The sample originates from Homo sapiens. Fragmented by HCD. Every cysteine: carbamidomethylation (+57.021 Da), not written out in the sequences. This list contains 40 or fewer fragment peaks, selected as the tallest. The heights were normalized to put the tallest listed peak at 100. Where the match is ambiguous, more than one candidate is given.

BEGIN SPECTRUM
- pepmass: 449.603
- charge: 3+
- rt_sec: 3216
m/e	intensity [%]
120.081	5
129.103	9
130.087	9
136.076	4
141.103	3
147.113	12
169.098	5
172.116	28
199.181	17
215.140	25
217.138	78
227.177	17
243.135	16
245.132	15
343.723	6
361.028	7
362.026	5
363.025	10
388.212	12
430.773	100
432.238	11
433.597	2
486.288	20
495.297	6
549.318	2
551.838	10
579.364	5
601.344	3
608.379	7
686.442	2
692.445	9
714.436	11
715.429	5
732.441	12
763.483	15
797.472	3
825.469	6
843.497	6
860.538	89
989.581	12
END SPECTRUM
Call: MLLEPALRYLK (very strong)
Backbone bonds with an ion: 8 of 10 | Species: Homo sapiens
Ion assignments:
y1-H2O	129.103
y1-NH3	130.087
imm. Y	136.076
internal-PA-CO	141.103
y1	147.113
internal-PA	169.098
internal-LL-CO	199.181
internal-LE-CO	215.140
a2	217.138
internal-LL	227.177
internal-LE	243.135
b2	245.132
y7++	430.773
y8-H2O++	486.288
y8++	495.297
y9++	551.838
y4	579.364
internal-PALRY	601.344
y10++	608.379
y5	692.445
internal-PALRYL	714.436
y6	763.483
y7	860.538
y8	989.581